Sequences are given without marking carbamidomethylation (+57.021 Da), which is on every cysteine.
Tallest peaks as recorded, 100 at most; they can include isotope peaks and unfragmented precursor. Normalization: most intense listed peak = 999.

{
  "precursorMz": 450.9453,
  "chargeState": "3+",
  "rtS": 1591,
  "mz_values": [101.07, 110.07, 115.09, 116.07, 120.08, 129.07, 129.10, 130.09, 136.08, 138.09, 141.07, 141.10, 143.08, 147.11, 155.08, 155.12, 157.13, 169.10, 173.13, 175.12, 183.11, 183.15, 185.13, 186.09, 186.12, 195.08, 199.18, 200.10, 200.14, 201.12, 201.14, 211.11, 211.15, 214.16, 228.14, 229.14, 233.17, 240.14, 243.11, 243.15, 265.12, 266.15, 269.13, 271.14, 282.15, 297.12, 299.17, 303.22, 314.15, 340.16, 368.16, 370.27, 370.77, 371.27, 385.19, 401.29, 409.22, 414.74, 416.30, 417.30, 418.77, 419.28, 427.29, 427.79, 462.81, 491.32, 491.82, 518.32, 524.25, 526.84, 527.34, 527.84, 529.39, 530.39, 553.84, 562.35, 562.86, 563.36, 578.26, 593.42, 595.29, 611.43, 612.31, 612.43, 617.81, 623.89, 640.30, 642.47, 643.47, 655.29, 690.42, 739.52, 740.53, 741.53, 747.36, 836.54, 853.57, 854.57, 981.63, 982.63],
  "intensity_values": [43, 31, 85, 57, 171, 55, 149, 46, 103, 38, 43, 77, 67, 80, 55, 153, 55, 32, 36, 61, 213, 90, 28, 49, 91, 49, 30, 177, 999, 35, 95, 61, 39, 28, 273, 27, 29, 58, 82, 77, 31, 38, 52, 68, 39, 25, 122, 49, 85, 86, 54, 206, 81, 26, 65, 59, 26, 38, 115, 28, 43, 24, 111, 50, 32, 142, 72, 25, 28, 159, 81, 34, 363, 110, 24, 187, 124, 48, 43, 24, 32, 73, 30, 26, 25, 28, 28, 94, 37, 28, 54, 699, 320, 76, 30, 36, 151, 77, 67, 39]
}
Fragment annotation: no assignments
Candidate sequences: no peptide assigned

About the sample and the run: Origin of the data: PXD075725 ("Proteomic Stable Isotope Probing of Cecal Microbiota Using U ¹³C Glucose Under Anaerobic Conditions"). Proteins extracted from anaerobic cultures, FASP trypsin digestion (30 kDa filters), desalted; 1 µg peptides on XSelect CSH C18 nanoLC, 90 min gradient, Orbitrap Fusion DDA, HCD MS2 at 30,000 resolution, 5 m/z isolation window. Protein cleavage by trypsin. The instrument in this experiment was Orbitrap Fusion Lumos; ions were fragmented by HCD.